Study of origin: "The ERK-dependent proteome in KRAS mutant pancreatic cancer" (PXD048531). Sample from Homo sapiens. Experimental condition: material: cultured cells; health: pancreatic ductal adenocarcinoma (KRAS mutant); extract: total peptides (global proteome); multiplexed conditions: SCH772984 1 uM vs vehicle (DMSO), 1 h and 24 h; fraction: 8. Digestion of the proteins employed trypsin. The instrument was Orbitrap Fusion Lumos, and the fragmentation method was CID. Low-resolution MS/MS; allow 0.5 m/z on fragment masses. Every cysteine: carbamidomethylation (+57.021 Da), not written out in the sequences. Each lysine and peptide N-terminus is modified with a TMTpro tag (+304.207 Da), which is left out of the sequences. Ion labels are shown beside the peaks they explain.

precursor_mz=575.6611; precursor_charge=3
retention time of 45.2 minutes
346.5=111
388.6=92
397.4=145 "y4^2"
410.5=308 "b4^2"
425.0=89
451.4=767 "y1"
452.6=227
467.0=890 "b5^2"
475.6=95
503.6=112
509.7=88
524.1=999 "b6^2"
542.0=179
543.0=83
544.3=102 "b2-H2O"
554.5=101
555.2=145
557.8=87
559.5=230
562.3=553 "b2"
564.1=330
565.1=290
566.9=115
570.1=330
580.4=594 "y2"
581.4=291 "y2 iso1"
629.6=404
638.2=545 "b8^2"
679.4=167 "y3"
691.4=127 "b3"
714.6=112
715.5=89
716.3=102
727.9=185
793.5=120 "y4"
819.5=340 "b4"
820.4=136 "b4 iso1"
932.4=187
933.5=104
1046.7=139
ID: EQEQLNVEK
Estimated confidence: secure
Modifications: only the fixed ones | Calculated mass: 1723.9602 Da | Error: +0.8 ppm | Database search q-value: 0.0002 | Protein's organism: Homo sapiens | Precursor neutral mass: 1723.961 Da | Order not shown by the fragments: E1-Q2